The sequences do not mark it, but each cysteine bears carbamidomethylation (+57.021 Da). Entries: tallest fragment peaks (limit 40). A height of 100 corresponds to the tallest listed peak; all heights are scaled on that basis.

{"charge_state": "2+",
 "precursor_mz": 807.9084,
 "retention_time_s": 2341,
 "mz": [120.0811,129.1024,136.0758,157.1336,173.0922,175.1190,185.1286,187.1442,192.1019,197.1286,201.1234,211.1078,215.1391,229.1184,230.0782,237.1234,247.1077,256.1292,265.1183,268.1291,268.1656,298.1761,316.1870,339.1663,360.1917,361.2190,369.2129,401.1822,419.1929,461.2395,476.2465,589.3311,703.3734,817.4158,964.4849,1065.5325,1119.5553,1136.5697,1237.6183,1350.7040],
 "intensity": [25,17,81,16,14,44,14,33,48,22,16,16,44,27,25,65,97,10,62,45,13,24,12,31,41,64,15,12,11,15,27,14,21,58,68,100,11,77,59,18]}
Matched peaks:
y9 1065.5325
b2-H2O 247.1077
immonium Y 136.0758
y10 1136.5697
y8 964.4849
a2 237.1234
y3 361.2190
b2 265.1183
y11 1237.6183
y7 817.4158
y1 175.1190
internal TL 215.1391
b3-H2O 360.1917
internal TL-CO 187.1442
y4 476.2465
internal LD 229.1184
immonium F 120.0811
internal TLT-H2O 298.1761
internal TL-H2O 197.1286
y6 703.3734
y12 1350.7040
internal LD-CO 201.1234
b4-H2O 461.2395
y5 589.3311
internal TA 173.0922
internal TLT 316.1870
Proposed peptide: YTLTATFNNLDSVR
Probability correct: 99%
Modified residues: none | Formula: C71H111N19O24 | Theoretical neutral mass: 1613.8049 Da | Error: -1.7 ppm | Bond coverage: 11 of 13 | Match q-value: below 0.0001 | Species: Aliivibrio salmonicida | Precursor neutral mass: 1613.802 Da

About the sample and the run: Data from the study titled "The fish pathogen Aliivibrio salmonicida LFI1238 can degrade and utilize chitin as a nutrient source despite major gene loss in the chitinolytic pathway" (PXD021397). Derived from Aliivibrio salmonicida LFI1238. The study tests whether the fish pathogen Aliivibrio salmonicida LFI1238 can degrade and use chitin despite gene decay in its chitinolytic pathway. Proteomics was done on cultures grown on beta-chitin as the sole carbon source, split into supernatant, cell pellet and substrate-bound fractions, to detect the chitinase and lytic polysaccharide monooxygenases. Conditions of this sample: strain: LFI1238; medium: minimal medium with 1% beta-chitin as sole carbon source; time: mid-exponential phase. The proteins had been digested by trypsin. Instrument: Q Exactive; fragmentation: HCD.